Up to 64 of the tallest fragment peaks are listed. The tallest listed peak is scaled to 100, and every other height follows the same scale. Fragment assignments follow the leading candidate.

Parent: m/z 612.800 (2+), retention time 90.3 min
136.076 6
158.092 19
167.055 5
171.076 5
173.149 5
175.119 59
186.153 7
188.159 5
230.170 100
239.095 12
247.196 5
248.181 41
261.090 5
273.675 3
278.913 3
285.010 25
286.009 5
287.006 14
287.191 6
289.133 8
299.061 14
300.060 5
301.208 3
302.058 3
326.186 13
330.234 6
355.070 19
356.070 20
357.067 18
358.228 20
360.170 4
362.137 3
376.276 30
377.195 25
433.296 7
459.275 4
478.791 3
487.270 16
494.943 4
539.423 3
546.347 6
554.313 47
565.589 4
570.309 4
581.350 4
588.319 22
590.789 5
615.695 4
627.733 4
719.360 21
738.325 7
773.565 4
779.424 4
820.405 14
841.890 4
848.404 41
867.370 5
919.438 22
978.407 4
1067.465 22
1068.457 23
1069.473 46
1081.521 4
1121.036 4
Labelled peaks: 158.09 -> y1-NH3, 175.12 -> y1, 230.17 -> whole tag, 289.13 -> y2-NH3, 330.23 -> a1, 358.23 -> b1, 360.17 -> y3-NH3, 362.14 -> internal ETM, 377.20 -> y3, 459.28 -> a2, 487.27 -> b2, 570.31 -> b3-H2O, 588.32 -> b3, 719.36 -> b4, 738.33 -> y6, 820.41 -> a5, 848.40 -> b5, 867.37 -> y7, 919.44 -> b6
Best candidate: (+229.16)-QETMEAMR (very high, 99%)
Calculated monoisotopic mass: 1223.5841 Da | Intensity explained: 45% | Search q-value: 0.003 | Source protein: Myosin-9 (MYH9, P35579) | Position in protein: 320-327 | Precursor neutral mass: 1223.585 Da

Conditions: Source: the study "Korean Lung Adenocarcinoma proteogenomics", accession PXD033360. Derived from Homo sapiens. Sample conditions: material: lung tissue; clinical group: never-smoker lung adenocarcinoma without EGFR or ALK alteration; extract: tryptic peptides, high-pH reversed-phase fraction, global proteome; fraction: 10. Digestion protease: trypsin. Instrument = Q Exactive; fragmentation = HCD.